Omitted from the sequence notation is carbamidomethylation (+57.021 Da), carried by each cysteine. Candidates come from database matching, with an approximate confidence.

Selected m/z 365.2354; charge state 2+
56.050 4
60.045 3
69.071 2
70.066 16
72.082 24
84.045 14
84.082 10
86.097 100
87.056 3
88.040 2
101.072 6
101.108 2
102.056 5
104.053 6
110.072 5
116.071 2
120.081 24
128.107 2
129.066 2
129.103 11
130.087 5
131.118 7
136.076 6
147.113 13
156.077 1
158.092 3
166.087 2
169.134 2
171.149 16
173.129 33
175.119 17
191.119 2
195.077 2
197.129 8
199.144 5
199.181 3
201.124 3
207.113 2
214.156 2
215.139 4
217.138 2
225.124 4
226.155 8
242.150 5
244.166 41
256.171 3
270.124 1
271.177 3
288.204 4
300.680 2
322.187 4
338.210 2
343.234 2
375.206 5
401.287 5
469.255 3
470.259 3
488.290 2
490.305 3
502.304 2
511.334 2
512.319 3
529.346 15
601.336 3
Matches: {"TVGALLR": 0.90}
Elemental formula: C32H60N10O9
Calculated mass: 728.4545 Da
Precursor error: +2.4 ppm
Intensity explained: 44%
Measured neutral mass: 728.456 Da
Residues the ladder does not order: T1-V2, G3-A4
Fragment assignments:
175.119,y1 +R
288.204,y2 +L
401.287,y3 +L
529.346,y5 +GA
201.124,b2 +TV
158.092,y1-NH3
271.177,y2-NH3
512.319,y5-NH3
173.129,a2
101.072,int. GA-CO
129.066,int. GA
242.150,int. GAL
72.082,Imm-V
86.097,Imm-L/I

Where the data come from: Protease: trypsin. Peptide fragmentation: HCD.